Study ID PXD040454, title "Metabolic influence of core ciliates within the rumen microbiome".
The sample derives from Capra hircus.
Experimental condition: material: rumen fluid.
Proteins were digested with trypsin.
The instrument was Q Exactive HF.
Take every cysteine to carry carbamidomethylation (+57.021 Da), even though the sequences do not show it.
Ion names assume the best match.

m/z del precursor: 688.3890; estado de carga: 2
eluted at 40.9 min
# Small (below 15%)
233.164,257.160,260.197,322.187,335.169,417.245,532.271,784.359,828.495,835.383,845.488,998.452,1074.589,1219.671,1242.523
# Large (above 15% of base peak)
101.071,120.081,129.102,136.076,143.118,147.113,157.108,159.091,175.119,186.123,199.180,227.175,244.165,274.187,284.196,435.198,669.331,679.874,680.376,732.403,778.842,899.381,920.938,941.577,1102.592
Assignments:
| m/z | ion |
|---|---|
| 175.119 | y1 +R |
| 274.187 | y2 +V |
| 828.495 | y7 |
| 941.577 | y8 +I |
| 1219.671 | y10 +YD |
| 435.198 | b3 +RYD |
| 732.403 | b6 +IAL |
| 845.488 | b7 +I |
| 1102.592 | b9 +QE |
| 157.108 | y1-H2O |
| 257.160 | y2-NH3 |
| 1074.589 | a9 |
| 679.874 | prec-NH3 2+ |
| 101.071 | imm(Q) |
| 136.076 | imm(Y) |
| 680.376 | prec-NH3 2+ isotope |
Likeliest peptide: RYDIALIQEVR - confident
Modified residues: none | Formula: C61H102N18O18 | Calculated mass: 1374.7619 Da
Likely co-fragmented peptide: LIGLLGKEDEVDDHDLER/3 at m/z 689.35, with b2 227.175, b3 284.196, y3 417.245, y4 532.271, y5 669.331, y6 784.359, y7 899.381, y8 998.452, y10 1242.523